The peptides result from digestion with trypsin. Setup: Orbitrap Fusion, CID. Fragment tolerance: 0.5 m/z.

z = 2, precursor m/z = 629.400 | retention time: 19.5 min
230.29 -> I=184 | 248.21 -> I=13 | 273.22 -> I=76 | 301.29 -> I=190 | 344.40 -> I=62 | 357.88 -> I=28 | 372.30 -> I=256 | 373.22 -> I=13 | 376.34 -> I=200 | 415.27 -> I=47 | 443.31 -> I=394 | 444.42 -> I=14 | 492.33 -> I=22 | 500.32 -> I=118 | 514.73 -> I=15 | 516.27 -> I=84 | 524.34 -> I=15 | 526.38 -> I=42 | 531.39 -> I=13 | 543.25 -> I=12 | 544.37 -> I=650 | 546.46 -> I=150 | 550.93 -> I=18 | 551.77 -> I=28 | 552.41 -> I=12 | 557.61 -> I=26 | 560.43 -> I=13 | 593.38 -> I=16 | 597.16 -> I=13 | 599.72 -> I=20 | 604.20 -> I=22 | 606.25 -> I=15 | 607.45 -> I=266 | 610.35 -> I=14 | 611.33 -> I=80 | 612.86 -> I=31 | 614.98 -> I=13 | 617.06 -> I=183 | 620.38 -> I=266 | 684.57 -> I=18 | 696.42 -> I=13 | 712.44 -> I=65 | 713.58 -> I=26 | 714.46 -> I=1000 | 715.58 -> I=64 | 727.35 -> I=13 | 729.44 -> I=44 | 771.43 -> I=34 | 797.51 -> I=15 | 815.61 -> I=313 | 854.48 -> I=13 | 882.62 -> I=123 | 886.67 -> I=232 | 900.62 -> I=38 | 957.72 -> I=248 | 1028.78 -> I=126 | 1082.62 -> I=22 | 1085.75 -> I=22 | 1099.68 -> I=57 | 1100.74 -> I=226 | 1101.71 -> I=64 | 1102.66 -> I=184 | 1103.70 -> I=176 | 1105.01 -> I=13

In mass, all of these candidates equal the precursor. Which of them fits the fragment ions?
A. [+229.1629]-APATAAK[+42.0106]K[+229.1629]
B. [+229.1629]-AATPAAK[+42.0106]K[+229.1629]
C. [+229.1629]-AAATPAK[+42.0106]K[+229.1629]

Result: C, [+229.1629]-AAATPAK[+42.0106]K[+229.1629]. b and y ions with a match: 8 for A, 11 for B and 14 for C.

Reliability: 99%
What each peak is: 376.34 y1; 546.46 y2; 714.46 y4; 357.88 y4^2+; 815.61 y5; 886.67 y6; 957.72 y7; 301.29 b1; 372.30 b2; 443.31 b3; 544.37 b4; 712.44 b6; 882.62 b7; 526.38 b4-H2O; 273.22 a1; 344.40 a2; 415.27 a3; 620.38 p-H2O^2+; 373.22 b2 13C; 444.42 b3 13C; 713.58 b6 13C; 715.58 y4 13C